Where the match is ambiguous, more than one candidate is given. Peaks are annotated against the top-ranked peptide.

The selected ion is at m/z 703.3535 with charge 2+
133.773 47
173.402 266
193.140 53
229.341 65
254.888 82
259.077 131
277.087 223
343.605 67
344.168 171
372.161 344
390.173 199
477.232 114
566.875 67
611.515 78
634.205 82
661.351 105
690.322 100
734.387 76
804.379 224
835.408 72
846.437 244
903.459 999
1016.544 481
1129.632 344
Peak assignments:
259.077,b2-H2O+
277.087,b2+
372.161,b3-H2O+
390.173,b3+
477.232,y4+
661.351,y6+
846.437,y8+
903.459,y9+
1016.544,y10+
1129.632,y11+
Possible sequences: {"EM(+15.99)ILGGQAIDSQK": "99%"}
Modified residues: oxidation on M2; Cleavages seen: 6 of 12; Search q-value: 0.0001; Protein match: enoyl-CoA hydratase (echA82, A0A0D8FW71); Location: 155-167; Organism: Ferrimicrobium acidiphilum; Neutral mass: 1404.692 Da; Order not fixed by the main ion series: E1-M2, G6-Q7, A8-I9, D10-K13

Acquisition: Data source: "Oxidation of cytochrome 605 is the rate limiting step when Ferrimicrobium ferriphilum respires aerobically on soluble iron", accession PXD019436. Material from Ferrimicrobium acidiphilum DSM 19497 was analysed. Sample conditions: run type: fraction series; strain: DSM 19497; material: cells; fraction: basic reverse phase fraction 04. Protein digestion was performed with trypsin. Mass spectrometer: Orbitrap Fusion. Fragmentation method: HCD.